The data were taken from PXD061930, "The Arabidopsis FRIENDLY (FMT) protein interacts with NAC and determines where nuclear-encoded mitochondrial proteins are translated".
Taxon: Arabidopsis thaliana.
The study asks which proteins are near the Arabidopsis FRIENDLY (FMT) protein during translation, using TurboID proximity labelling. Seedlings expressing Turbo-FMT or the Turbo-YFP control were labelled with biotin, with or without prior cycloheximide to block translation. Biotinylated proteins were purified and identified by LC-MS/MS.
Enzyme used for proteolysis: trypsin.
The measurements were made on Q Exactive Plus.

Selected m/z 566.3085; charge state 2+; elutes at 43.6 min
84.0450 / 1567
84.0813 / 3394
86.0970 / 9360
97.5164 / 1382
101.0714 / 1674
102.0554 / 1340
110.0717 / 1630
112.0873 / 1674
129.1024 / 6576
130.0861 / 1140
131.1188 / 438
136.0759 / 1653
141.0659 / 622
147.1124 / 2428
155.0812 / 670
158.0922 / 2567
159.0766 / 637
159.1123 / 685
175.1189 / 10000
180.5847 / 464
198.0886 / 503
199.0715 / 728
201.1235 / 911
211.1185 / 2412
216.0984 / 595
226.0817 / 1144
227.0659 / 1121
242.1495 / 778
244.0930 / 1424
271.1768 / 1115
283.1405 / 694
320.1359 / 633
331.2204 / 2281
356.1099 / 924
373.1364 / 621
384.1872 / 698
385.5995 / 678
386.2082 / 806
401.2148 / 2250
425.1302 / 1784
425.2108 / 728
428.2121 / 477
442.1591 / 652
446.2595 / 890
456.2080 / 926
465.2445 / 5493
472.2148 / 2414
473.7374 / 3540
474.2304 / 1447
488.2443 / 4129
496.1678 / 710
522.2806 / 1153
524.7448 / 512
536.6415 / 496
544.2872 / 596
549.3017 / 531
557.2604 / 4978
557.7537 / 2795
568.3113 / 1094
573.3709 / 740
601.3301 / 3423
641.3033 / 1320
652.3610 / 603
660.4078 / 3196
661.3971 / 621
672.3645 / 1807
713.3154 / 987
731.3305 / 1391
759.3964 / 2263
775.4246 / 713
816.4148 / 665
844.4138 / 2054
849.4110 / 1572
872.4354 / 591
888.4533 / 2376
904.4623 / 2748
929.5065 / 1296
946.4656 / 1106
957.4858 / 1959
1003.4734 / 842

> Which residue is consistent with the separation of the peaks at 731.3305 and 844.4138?
Gap 113.0833: leucine or isoleucine (L/I), residue mass 113.0841.

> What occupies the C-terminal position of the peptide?
R (arginine).

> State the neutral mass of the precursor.
(m/z − 1.00728) × 2 = 1130.602 Da.

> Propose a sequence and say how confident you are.
AREDSATILR (prob. 99%)

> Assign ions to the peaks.
  175.1189 y1
  573.3709 y5
  660.4078 y6
  775.4246 y7
  904.4623 y8
  472.2148 b4
  731.3305 b7
  844.4138 b8
  158.0922 y1-NH3
  271.1768 y2-NH3
  522.2806 y9-NH3++
  211.1185 b2-NH3
  713.3154 b7-H2O
  816.4148 a8
  84.0450 immonium E-H2O
  86.0970 immonium L/I
  102.0554 immonium E
  112.0873 immonium R-NH3
Likely also present: QDESALSPER, 2+, precursor 566.27. Ions: b2 244.0930, b3 373.1364, y3 401.2148, y4 488.2443, y5 601.3301, y6 672.3645, y7 759.3964, y9 1003.4734